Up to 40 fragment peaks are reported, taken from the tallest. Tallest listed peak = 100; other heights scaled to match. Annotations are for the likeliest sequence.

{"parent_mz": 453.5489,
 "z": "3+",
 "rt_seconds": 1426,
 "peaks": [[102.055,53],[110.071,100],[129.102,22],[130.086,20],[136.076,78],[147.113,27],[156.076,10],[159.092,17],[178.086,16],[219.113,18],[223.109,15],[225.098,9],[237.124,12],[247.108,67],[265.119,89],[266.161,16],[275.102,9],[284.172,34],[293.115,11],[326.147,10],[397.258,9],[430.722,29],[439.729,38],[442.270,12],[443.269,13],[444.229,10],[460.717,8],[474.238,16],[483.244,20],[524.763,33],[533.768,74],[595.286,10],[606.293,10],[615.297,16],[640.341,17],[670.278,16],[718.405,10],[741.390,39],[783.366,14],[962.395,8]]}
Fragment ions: 102.06: a1; 110.07: Imm-H; 129.10: y1-H2O; 130.09: y1-NH3; 136.08: Imm-Y; 147.11: y1; 225.10: SH internal; 265.12: a2; 266.16: y2-H2O; 275.10: b2-H2O; 284.17: y2; 293.12: b2; 326.15: TSH internal; 397.26: y3; 430.72: y7-H2O²⁺; 439.73: y7²⁺; 474.24: y8-H2O²⁺; 483.24: y8²⁺; 524.76: y9-H2O²⁺; 533.77: y9²⁺; 606.29: y10-H2O²⁺; 615.30: y10²⁺; 640.34: y5; 741.39: y6; 962.40: b8
Candidate peptides:
- [Acetyl]-SYTSHTNEIHK	0.99
PTMs: acetylation on the N-terminus
Formula: C58H87N17O21
Precursor mass error: -1.0 ppm
Matched intensity: 76%
Protein match: Complement component C7 (C7, P10643)
Location: 234-244
Organism: Homo sapiens
Stretches of unproven order: N7-E8

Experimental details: Source species: Homo sapiens. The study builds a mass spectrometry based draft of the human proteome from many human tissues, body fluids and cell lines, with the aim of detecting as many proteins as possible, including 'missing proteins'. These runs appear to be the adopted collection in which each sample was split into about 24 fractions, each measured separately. Cleavage enzyme: trypsin. Tandem mass spectra were obtained by HCD.